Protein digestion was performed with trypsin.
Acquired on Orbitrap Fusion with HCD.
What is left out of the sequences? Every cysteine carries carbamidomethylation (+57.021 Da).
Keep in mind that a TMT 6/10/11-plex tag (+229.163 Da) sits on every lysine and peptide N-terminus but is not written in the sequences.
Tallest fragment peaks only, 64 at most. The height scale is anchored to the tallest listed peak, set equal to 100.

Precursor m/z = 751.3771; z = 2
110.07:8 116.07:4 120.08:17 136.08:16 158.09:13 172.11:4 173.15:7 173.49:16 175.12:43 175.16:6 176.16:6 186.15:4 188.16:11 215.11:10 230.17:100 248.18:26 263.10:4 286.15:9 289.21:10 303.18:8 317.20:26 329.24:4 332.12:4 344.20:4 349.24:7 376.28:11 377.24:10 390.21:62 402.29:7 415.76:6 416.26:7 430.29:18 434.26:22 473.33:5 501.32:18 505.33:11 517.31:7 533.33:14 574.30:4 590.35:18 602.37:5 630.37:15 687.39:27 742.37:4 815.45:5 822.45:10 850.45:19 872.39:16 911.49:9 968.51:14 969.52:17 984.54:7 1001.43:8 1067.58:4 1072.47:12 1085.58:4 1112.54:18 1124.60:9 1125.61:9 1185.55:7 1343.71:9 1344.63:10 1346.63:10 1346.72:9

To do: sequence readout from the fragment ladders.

The precursor has m/z 751.3771 and charge 2+, which gives a neutral mass of 1500.740 Da.

y series (read from the C-terminus; start 19.018, water plus a proton):
y1 175.12: +156.10 = R
y? 303.18: +128.06 = a gap that could be Q, or A + G
y? 390.21: +87.03 = S
y? 872.39: +482.18 = a stretch of undetermined residues
y? 1001.43: +129.04 = E
y? 1072.47: +71.04 = A
y? 1185.55: +113.08 = L/I
Difference between MH+ and the last y ion: 316.20 = S with the terminal +229.16

Series: b; read from: N-terminus; start: a proton (1.007):
b1 317.20: +316.19 = S with the terminal +229.16
b2 430.29: +113.09 = L/I
b3 501.32: +71.03 = A
b4 630.37: +129.05 = E
b5 687.39: +57.02 = G
b6 850.45: +163.06 = Y
b8 1112.54: +262.09 = a gap that could be D + F, or M + M

These steps get as far as SLAEGY[gap 262.09]S[gap 128.06]R, leaving the gaps open. Any L could be I.

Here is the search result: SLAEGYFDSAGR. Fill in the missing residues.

262.09 = FD (calculated 262.095)
128.06 = AG (calculated 128.059)
Peptide mass: 1500.741 Da (calculated).

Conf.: 0.99
Annotation: 175.12 -> y1, 303.18 -> y3, 390.21 -> y4, 872.39 -> y8, 1001.43 -> y9, 1072.47 -> y10, 1185.55 -> y11, 317.20 -> b1, 430.29 -> b2, 501.32 -> b3, 630.37 -> b4, 687.39 -> b5, 850.45 -> b6, 1112.54 -> b8, 158.09 -> y1-17, 215.11 -> y2-17, 286.15 -> y3-17, 289.21 -> a1, 402.29 -> a2, 473.33 -> a3, 602.37 -> a4, 822.45 -> a6, 742.37 -> prec-18^2, 263.10 -> int(FD), 120.08 -> immonium F, 136.08 -> immonium Y, 230.17 -> cleaved tag
Likely interfering peptide: FGVGPPAETIQR, 2+, precursor 750.92. Ions: 416.26 -> y3, 434.26 -> b2, 517.31 -> y4, 533.33 -> b3, 590.35 -> b4, 911.49 -> y8, 968.51 -> y9, 984.54 -> b8, 1067.58 -> y10, 1085.58 -> b9, 1124.60 -> y11